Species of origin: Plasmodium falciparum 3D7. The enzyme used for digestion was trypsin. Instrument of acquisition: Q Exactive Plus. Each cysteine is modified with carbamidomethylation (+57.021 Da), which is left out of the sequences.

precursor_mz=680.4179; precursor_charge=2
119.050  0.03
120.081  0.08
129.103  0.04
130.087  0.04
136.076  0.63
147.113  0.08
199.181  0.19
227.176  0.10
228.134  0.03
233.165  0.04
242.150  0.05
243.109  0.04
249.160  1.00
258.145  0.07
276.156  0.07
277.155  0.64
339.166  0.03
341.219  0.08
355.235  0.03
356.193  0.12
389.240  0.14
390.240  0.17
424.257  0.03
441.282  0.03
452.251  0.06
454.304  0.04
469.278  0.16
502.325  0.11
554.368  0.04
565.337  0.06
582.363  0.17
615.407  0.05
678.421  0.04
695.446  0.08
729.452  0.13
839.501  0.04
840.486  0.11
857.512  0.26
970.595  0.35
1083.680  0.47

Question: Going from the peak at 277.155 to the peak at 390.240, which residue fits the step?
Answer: With a residue mass of 113.084, leucine or isoleucine (L/I) matches the gap of 113.085.

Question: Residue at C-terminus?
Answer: K, lysine.

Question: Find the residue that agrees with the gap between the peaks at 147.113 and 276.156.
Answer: The peaks are 129.043 apart, matching glutamate (E) with residue mass 129.043.

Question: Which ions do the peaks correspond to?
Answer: 147.113 is y1 +K | 276.156 is y2 +E | 389.240 is y3 +I | 502.325 is y4 +I | 615.407 is y5 +L | 729.452 is y6 +N | 857.512 is y7 +Q | 970.595 is y8 +I | 1083.680 is y9 +I | 277.155 is b2 +YI | 390.240 is b3 +I | 129.103 is y1-H2O | 130.087 is y1-NH3 | 258.145 is y2-H2O | 839.501 is y7-H2O | 249.160 is a2 | 199.181 is internal-II-CO | 227.176 is internal-II | 228.134 is internal-NL | 242.150 is internal-IQ | 243.109 is internal-QN | 341.219 is internal-NLI | 355.235 is internal-IIQ | 356.193 is internal-IQN | 454.304 is internal-NLII | 469.278 is internal-IIQN | 136.076 is imm. Y

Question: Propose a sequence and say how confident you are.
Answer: YIIIQNLIIEK - 99%

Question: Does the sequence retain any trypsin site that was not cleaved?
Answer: It has none.

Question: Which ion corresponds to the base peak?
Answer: Ion a2 is the peak at m/z 249.160: the first 2 residues (YI), charge 1+, minus CO.

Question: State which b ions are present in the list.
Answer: b2 and b3.

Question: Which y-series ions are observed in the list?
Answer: y1, y2, y3, y4, y5, y6, y7, y8 and y9.